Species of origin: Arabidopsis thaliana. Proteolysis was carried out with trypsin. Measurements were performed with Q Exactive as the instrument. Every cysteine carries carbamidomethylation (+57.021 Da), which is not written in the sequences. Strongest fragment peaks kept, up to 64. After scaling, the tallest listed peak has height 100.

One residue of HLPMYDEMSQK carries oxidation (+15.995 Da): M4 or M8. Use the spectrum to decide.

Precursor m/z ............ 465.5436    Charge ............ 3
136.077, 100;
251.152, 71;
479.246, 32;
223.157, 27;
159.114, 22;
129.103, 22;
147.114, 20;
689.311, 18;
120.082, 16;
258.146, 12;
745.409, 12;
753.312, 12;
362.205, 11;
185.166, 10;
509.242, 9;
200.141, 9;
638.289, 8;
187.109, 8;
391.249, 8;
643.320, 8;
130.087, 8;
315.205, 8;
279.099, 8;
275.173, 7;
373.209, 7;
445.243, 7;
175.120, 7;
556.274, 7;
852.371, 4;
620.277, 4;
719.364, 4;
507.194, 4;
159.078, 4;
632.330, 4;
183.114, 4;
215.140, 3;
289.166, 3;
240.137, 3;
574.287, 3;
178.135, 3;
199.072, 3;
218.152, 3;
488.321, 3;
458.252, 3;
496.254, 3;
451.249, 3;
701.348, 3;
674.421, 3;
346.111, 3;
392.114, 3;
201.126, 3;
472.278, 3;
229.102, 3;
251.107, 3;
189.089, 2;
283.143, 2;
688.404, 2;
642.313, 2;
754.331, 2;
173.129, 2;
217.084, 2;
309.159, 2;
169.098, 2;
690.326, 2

M8 carries the modification: HLPMYDEM[Oxidation]SQK. With the modification on M8 there is a fit to b4 at 479.246, y4 at 509.242 and y6 at 753.312; with it on M4 there is not.

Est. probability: 99%
Fragment annotation: y1 = 147.114, y2 = 275.173, y3 = 362.205, y4 = 509.242, y5 = 638.289, y6 = 753.312, b2 = 251.152, b4 = 479.246, b5 = 642.313, y1-H2O = 129.103, y1-NH3 = 130.087, y2-NH3 = 258.146, y4-CH4SO = 445.243, y5-CH4SO = 574.287, y5-H2O = 620.277, y6-CH4SO = 689.311, a2 = 223.157, a4 = 451.249, internal PM = 229.102, internal YD = 279.099, internal DEM[Oxidation] = 392.114, internal PMYD = 507.194, Imm-Y = 136.077